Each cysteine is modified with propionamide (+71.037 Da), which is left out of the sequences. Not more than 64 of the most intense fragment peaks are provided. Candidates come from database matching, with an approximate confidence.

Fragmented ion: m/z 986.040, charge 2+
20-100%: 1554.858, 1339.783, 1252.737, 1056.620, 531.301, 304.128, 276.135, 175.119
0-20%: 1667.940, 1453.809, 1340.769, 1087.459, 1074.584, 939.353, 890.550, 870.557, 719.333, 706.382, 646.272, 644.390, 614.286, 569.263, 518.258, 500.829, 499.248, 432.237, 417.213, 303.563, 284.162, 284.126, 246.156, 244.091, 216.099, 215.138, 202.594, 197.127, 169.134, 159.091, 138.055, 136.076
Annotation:
y1	175.119
y2	246.156
y3	432.237
y4	531.301
y5	644.390
y7	870.557
y9	1056.620
y11	1252.737
y12	1339.783
y13	1453.809
y14	1554.858
y15	1667.940
b2	304.128
b3	417.213
b4	518.258
b6	719.333
b5-18	614.286
a2	276.135
int PV-28	169.134
int PV	197.127
int IT	215.138
int TN	216.099
int SPV	284.162
W immonium	159.091
Top hit: TW(ox)ITNSPVADLLIVWAR 75%
Observed mass: 1970.065 Da

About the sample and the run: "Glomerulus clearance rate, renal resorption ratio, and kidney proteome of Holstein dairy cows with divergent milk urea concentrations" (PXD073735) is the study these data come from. The sample material stems from Bos taurus. Conditions of this sample: strain: German Holstein; material: kidney cortex and medulla; medium: total mixed ration, 15% crude protein. Proteolysis was carried out with trypsin. The experiment used Q Exactive HF as its mass spectrometer.